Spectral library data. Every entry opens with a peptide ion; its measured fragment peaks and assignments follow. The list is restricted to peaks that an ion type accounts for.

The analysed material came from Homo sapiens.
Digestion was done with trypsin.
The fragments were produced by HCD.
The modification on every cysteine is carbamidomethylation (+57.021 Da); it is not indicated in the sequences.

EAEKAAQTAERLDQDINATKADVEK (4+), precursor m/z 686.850
> 101.071[11%] <Q immonium>
> 102.055[13%] <a1>
> 112.088[2%] <R-NH3 immonium>
> 129.102[100%] <y1-H2O>
> 130.086[19%] <y1-NH3>
> 147.113[20%] <y1>
> 173.092[12%] <a2>
> 183.077[7%] <b2-H2O>
> 201.087[7%] <b2>
> 258.145[11%] <y2-H2O>
> 276.155[4%] <y2>
> 312.119[2%] <b3-H2O>
> 315.165[2%] <KAD internal>
> 375.227[7%] <y3>
> 414.235[4%] <KADV internal>
> 490.251[2%] <y4>
> 511.251[10%] <b5-H2O>
> 529.260[3%] <b5>
> 561.287[11%] <y5>
> 582.286[5%] <b6-H2O>
> 689.388[6%] <y6>
> 700.362[2%] <a7>
> 728.358[3%] <b7>
> 790.429[5%] <y7>
> 819.886[4%] <b15-H2O^2+>
> 828.888[4%] <b15^2+>
> 829.392[6%] <b8>
> 861.468[6%] <y8>
> 975.501[5%] <y9>
Confidence: very high